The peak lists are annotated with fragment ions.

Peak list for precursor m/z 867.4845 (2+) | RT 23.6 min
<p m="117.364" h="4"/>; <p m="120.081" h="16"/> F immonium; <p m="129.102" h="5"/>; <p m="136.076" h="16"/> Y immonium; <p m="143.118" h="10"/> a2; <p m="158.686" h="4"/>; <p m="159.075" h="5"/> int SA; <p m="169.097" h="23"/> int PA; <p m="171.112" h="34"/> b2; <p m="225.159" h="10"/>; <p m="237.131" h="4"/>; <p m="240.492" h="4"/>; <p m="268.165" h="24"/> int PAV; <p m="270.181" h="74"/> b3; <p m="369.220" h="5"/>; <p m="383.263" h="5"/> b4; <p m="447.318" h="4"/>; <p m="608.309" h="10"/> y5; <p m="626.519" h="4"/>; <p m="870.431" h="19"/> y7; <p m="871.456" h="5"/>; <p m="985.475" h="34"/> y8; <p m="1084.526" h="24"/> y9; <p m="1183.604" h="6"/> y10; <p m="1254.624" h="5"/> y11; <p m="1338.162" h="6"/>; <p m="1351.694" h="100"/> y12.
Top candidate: GIVLPAVVDYVFSAQR
Confidence: firm, 99%
Calculated mass: 1732.9512 Da
Precursor error: +1.9 ppm
Matched intensity: 88%
Bonds covered: 9 of 15
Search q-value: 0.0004
Protein's organism: Dictyostelium discoideum
Measured neutral mass: 1732.954 Da
Order not fixed by the main ion series: G1-I2, Y10-V11, F12-R16

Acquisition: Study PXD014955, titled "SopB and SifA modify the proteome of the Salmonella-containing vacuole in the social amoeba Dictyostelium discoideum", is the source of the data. Species listed for the study: Dictyostelium discoideum and Salmonella enterica subsp. enterica serovar Typhimurium str. 14028S. The sample: fraction: gel slice 3. Digestion enzyme: trypsin. Instrument used: Q Exactive. Fragmentation used: HCD.